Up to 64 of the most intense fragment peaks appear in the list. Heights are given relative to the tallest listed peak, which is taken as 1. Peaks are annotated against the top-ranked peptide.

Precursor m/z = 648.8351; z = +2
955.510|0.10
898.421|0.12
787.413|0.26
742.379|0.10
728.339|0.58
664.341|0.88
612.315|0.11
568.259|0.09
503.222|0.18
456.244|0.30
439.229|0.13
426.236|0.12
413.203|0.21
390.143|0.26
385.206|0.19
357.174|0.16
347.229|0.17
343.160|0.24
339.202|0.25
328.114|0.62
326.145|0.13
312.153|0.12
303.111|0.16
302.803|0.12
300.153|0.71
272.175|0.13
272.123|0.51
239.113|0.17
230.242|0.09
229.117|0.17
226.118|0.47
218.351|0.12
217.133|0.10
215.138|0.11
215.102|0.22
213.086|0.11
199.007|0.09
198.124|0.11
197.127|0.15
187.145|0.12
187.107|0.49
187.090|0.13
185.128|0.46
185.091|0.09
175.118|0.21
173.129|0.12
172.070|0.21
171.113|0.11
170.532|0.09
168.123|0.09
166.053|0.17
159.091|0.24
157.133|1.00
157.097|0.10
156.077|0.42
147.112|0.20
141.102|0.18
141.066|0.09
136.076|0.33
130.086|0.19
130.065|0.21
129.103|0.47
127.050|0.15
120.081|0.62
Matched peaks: 156.077 = y1 +H | 303.111 = y2 +M[Oxidation] | 390.143 = y3 +S | 503.222 = y4 +L | 728.339 = y6 +PQ | 185.128 = b2 +AI | 300.153 = b3 +D | 456.244 = b5 +VG | 239.113 = y2-CH4SO | 326.145 = y3-CH4SO | 439.229 = y4-CH4SO | 664.341 = y6-CH4SO | 157.133 = a2 | 272.123 = int DVG | 339.202 = int IPQ | 385.206 = int IDVG | 426.236 = int PQLS
Sequence: AIDVGIPQLSM[Oxidation]H (high)
Modified residues: oxidation on M11 | Share of listed intensity explained: 42% | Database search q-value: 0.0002 | Measured neutral mass: 1295.656 Da | Cleavage: one end was not made by the enzyme | Order not shown by the fragments: A1-I2, V4-G5, P7-Q8

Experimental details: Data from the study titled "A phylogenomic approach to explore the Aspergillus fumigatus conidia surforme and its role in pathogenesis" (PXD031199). Conditions of this sample: material: conidial surface peptides (trypsin shaving); medium: potato dextrose agar. The proteins were cleaved with trypsin. Analysis was carried out on Q Exactive HF.